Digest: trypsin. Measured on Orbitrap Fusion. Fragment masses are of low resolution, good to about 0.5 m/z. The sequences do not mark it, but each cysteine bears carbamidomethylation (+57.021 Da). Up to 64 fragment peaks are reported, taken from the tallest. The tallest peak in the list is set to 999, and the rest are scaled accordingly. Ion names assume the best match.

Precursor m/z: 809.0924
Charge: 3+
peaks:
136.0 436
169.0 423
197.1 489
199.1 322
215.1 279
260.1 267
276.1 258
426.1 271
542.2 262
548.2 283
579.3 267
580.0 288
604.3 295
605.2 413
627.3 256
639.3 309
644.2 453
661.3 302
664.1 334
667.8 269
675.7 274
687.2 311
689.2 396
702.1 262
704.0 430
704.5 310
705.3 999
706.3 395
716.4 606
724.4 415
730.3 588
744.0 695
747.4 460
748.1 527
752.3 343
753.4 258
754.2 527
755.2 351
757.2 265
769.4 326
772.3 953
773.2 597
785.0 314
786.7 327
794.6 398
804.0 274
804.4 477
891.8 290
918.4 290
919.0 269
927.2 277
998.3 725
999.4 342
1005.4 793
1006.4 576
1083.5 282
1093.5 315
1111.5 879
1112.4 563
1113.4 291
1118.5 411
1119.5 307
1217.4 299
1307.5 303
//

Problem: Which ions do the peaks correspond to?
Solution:
mz,ion
604.3,y6
705.3,y7 +T
804.4,y8 +V
918.4,y9 +N
1005.4,y10 +S
1118.5,y11 +I
1217.4,y12 +V
891.8,y17²⁺
644.2,b5
772.3,b6 +Q
998.3,b8 +PE
1111.5,b9 +I
1307.5,b11 +PV
1093.5,b9-H2O
215.1,a2
702.1,b12-H2O²⁺ or b12-NH3²⁺
754.2,b13²⁺ or b6-H2O
136.0,imm(Y)
706.3,y7 M+1
773.2,b6 M+1
999.4,b8 M+1
1006.4,y10 M+1
1112.4,b9 M+1
1119.5,y11 M+1

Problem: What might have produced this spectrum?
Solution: ELTYHQPEIPVISNVTGTIADK (99%)

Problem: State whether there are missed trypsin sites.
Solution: No missed sites.